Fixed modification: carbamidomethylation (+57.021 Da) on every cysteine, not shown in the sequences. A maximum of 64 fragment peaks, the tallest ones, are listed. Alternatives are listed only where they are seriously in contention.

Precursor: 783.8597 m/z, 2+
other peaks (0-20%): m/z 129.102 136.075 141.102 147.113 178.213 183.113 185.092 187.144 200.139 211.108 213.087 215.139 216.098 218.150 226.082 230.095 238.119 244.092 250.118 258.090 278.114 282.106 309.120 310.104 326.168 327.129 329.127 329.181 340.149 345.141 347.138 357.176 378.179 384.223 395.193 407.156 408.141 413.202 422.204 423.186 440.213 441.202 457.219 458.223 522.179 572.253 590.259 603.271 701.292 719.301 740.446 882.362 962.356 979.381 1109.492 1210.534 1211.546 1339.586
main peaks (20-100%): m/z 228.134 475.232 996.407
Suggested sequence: INETINYEDPCAK, 0.99
Molecular formula: C66H103N17O25S
Calculated monoisotopic mass: 1565.7032 Da
Matched intensity: 88%
Bonds covered: 11 of 12
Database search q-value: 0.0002
Order not shown by the fragments: I1-N2
Ions assigned:
y1-18 129.102
immonium Y 136.075
y1 147.113
int(DP-28) 185.092
int(TI-28) 187.144
a2 200.139
b2-17 211.108
int(DP) 213.087
int(TI) 215.139
int(NE-28) 216.098
y2 218.150
int(NE-18) 226.082
b2 228.134
int(PC-28) 230.095
int(NE) 244.092
int(NY-28) 250.118
int(PC) 258.090
int(NY) 278.114
int(NET-18) 327.129
int(PCA) 329.127
a3 329.181
b3-17 340.149
int(NET) 345.141
b3 357.176
y3 378.179
int(NYE) 407.156
int(YED) 408.141
b4-18 440.213
y4-18 457.219
b4 458.223
y4 475.232
int(NYED) 522.179
y5-18 572.253
y5 590.259
y6-18 701.292
y6 719.301
y7 882.362
y8-17 979.381
y8 996.407
y9 1109.492
y10 1210.534
y11 1339.586

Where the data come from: Proteolytic enzyme: trypsin. Instrument used: Orbitrap Fusion Lumos.